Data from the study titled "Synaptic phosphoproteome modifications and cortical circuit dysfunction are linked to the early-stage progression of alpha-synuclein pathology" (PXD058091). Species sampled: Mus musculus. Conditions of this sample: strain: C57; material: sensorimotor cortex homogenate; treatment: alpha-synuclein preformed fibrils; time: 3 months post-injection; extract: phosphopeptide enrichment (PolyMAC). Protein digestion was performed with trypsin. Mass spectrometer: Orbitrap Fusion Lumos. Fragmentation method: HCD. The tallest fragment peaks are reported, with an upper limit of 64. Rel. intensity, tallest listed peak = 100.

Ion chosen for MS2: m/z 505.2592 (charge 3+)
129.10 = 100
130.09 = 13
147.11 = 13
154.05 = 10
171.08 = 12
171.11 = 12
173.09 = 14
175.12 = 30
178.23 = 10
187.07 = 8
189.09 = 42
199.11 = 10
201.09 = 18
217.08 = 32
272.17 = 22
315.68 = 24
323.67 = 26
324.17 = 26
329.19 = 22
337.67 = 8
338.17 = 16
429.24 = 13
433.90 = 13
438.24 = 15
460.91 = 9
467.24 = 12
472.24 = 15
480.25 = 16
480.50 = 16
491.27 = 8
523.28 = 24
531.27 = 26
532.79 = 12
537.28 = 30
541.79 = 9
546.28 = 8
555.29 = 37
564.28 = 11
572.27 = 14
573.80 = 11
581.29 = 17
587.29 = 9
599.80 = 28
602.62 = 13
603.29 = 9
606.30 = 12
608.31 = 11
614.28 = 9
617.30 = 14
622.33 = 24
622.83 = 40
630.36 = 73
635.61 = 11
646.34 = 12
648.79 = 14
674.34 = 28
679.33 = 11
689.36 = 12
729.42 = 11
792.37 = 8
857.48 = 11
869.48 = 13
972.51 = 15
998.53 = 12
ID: GVEQQDGAVPEKTR
Reliability: fairly confident, 90%
Chemical formula: C62H104N20O24 | Monoisotopic mass: 1512.7532 Da | Error: +1.7 ppm | Matched intensity: 26% | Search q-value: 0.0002 | From protein: Microtubule-associated protein 1A (Map1a, Q9QYR6) | Position in protein: 1586-1599 | Species: Mus musculus | Observed mass: 1512.756 Da
Marked peaks: 129.10 (a(2)), 175.12 (y(1)), 315.68 (y(5)^2), 429.24 (y(8)^2), 541.79 (y(10)-H2O^2), 606.30 (y(11)-NH3^2), 630.36 (y(5)), 679.33 (y(12)^2), 729.42 (y(6)), 857.48 (y(8)), 972.51 (y(9))